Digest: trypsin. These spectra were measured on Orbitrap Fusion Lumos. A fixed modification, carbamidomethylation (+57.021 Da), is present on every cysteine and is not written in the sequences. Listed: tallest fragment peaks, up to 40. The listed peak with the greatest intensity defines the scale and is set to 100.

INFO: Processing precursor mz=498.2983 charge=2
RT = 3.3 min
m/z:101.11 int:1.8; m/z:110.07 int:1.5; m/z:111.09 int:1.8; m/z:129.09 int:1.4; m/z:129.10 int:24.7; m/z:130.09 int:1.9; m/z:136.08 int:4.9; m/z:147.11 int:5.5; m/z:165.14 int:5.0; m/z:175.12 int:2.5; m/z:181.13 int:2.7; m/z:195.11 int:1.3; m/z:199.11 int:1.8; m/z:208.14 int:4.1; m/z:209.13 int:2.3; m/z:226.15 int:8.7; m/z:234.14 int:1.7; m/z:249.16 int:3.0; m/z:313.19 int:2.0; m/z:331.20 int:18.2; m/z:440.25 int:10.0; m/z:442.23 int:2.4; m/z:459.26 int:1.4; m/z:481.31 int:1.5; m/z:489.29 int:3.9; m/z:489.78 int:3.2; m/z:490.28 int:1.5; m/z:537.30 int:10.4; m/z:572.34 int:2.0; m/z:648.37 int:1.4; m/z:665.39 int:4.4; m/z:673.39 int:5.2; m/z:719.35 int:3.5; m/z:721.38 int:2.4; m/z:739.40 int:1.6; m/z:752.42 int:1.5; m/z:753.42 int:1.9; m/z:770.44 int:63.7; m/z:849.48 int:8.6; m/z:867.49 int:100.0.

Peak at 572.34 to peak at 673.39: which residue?
Delta = 101.05; match: threonine (T) (residue mass 101.05).

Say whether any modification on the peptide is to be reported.
No modifications to list.

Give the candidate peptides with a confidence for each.
1) KPPTLQPSK (confidence 99%)

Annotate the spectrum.
101.11 a1; 129.10 y1-H2O; 130.09 y1-NH3; 147.11 y1; 195.11 int PP; 199.11 int PT; 208.14 b2-H2O; 209.13 b2-NH3; 226.15 b2; 234.14 y2; 313.19 y3-H2O; 331.20 y3; 440.25 int PTLQ; 442.23 y4-NH3; 459.26 y4; 489.29 prec-H2O++; 489.78 prec-NH3++; 537.30 int PPTLQ; 572.34 y5; 648.37 b6-NH3; 665.39 b6; 673.39 y6; 752.42 y7-H2O; 770.44 y7; 849.48 b8; 867.49 y8

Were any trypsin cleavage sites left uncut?
No.